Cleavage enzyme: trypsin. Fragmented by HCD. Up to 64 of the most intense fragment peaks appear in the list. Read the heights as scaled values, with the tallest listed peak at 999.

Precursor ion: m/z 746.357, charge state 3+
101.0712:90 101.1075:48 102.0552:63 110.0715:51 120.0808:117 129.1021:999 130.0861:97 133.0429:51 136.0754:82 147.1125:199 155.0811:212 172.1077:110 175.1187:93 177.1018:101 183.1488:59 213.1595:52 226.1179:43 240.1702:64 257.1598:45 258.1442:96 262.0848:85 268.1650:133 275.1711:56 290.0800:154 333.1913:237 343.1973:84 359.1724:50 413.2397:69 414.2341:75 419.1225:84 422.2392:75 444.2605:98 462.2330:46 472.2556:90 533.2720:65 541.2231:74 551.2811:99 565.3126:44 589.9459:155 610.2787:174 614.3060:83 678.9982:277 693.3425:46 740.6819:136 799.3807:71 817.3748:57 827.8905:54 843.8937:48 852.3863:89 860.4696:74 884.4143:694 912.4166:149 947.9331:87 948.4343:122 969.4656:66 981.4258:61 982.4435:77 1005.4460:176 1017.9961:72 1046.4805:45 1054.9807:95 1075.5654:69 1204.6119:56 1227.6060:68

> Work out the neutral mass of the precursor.
(m/z − 1.00728) × 3 = 2236.049 Da.

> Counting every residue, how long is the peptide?
18 residues in total.

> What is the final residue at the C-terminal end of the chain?
Lysine (K).

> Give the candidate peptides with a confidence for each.
KVDAPKDQMDKEWDEFQK (confidence 0.99)

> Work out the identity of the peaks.
147.1125 (y1), 275.1711 (y2), 422.2392 (y3), 551.2811 (y4), 852.3863 (y6), 981.4258 (y7), 912.4166 (y14^2), 947.9331 (y15^2), 1005.4460 (y16^2), 1054.9807 (y17^2), 343.1973 (b3), 414.2341 (b4), 693.3425 (b12^2), 843.8937 (b14^2), 129.1021 (y1-H2O), 130.0861 (y1-NH3), 257.1598 (y2-H2O), 258.1442 (y2-NH3), 533.2720 (y4-H2O), 101.1075 (a1), 740.6819 (precursor-NH3^3), 101.0712 (immonium Q), 102.0552 (immonium E), 120.0808 (immonium F), 948.4343 (y15^2 13C)

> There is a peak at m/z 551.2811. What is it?
At m/z 551.2811 the ion is y4, which denotes the last 4 residues (EFQK), charge 1+.